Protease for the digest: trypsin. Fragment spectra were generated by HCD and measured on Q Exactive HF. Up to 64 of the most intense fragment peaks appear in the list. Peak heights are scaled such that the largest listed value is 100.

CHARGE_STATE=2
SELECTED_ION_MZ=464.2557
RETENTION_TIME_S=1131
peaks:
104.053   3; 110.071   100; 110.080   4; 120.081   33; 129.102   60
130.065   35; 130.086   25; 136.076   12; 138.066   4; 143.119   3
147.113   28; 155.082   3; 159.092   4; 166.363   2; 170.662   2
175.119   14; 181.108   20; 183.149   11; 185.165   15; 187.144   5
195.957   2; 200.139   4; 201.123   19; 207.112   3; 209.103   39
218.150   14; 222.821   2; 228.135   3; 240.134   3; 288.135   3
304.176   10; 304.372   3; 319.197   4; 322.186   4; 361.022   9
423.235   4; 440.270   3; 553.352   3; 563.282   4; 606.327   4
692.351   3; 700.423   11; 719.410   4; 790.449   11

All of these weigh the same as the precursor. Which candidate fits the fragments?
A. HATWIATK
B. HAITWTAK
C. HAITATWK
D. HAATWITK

B (HAITWTAK). Matched b and y ions: 5 for A, 9 for B, 7 for C and 4 for D.

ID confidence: 99%
Assignments: y1 at 147.113 | y2 at 218.150 | y3 at 319.197 | y5 at 606.327 | y6 at 719.410 | y7 at 790.449 | b2 at 209.103 | b3 at 322.186 | b4 at 423.235 | y1-H2O at 129.102 | y1-NH3 at 130.086 | y2-H2O at 200.139 | y2-NH3 at 201.123 | b3-H2O at 304.176 | b6-H2O at 692.351 | a2 at 181.108 | internal TW at 288.135 | H immonium at 110.071 | W immonium at 159.092